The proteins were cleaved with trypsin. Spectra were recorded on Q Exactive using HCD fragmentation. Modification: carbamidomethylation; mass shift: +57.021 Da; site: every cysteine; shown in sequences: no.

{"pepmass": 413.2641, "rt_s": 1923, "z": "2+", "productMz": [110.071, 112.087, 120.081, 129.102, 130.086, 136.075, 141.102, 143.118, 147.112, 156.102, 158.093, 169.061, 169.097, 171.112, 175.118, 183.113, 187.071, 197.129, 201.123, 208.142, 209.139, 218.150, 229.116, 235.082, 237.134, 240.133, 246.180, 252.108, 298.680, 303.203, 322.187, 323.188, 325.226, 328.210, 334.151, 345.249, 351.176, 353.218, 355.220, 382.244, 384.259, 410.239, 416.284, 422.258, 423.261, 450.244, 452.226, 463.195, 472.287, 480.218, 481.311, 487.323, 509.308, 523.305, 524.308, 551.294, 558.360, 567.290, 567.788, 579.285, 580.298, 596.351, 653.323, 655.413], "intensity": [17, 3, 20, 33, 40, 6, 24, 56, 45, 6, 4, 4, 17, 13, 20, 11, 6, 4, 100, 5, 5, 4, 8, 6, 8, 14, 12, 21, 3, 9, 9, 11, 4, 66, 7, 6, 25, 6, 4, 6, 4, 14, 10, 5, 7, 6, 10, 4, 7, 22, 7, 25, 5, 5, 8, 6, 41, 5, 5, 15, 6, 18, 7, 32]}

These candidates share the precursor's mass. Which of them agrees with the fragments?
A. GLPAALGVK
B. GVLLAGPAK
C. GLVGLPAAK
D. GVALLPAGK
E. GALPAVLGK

Choice A (GLPAALGVK). The number of matched b and y ions is 10 for A, 2 for B, 5 for C, 1 for D and 5 for E.

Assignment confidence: firm
Interpreted peaks: y1-H2O at 129.102, y1-NH3 at 130.086, a2 at 143.118, y1 at 147.112, b2 at 171.112, int PAA at 240.133, y2 at 246.180, y3 at 303.203, y7(2+) at 328.210, int LPAA at 353.218, a5 at 382.244, b5 at 410.239, y4 at 416.284, y5 at 487.323, int PAALGV at 509.308, y6 at 558.360, y7 at 655.413